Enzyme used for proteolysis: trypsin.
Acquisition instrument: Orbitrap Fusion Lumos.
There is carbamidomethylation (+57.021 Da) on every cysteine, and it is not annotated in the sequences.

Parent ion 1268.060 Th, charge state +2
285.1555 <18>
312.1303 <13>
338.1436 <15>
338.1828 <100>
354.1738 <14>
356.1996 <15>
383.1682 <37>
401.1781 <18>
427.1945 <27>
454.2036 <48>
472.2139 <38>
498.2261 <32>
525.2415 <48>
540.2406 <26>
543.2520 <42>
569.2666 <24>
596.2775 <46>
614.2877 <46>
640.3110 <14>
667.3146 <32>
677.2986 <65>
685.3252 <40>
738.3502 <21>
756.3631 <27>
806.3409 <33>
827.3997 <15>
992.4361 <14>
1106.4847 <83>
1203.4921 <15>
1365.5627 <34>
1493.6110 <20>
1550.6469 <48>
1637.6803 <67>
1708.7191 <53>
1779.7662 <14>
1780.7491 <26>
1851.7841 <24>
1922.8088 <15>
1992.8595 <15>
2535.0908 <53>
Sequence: GGGSAAAAAAAAASGGAGSDNSVEHSDYR (prob. 99%)
Modified residues: none
Monoisotopic mass: 2534.1018 Da
Share of listed intensity explained: 85%
Measured neutral mass: 2534.105 Da
Stretches of unproven order: G1-A6, G16-A17, G18-D20, S22-V23, S26-D27, Y28-R29
Ion assignments:
285.1555 <18> = internal AAAA
312.1303 <13> = b5-H2O
338.1436 <15> = unknown
338.1828 <100> = y2
354.1738 <14> = unknown
356.1996 <15> = unknown
383.1682 <37> = b6-H2O
401.1781 <18> = b6
427.1945 <27> = unknown
454.2036 <48> = b7-H2O
472.2139 <38> = b7
498.2261 <32> = unknown
525.2415 <48> = b8-H2O
540.2406 <26> = y4
543.2520 <42> = b8
569.2666 <24> = unknown
596.2775 <46> = b9-H2O
614.2877 <46> = b9
640.3110 <14> = unknown
667.3146 <32> = b10-H2O
677.2986 <65> = y5
685.3252 <40> = b10
738.3502 <21> = b11-H2O
756.3631 <27> = b11
806.3409 <33> = y6
827.3997 <15> = b12
992.4361 <14> = y8
1106.4847 <83> = y9
1203.4921 <15> = y10-H2O
1365.5627 <34> = y12
1493.6110 <20> = y14
1550.6469 <48> = y15
1637.6803 <67> = y16
1708.7191 <53> = y17
1779.7662 <14> = y18
1780.7491 <26> = unknown
1851.7841 <24> = unknown
1922.8088 <15> = unknown
1992.8595 <15> = y21
2535.0908 <53> = prec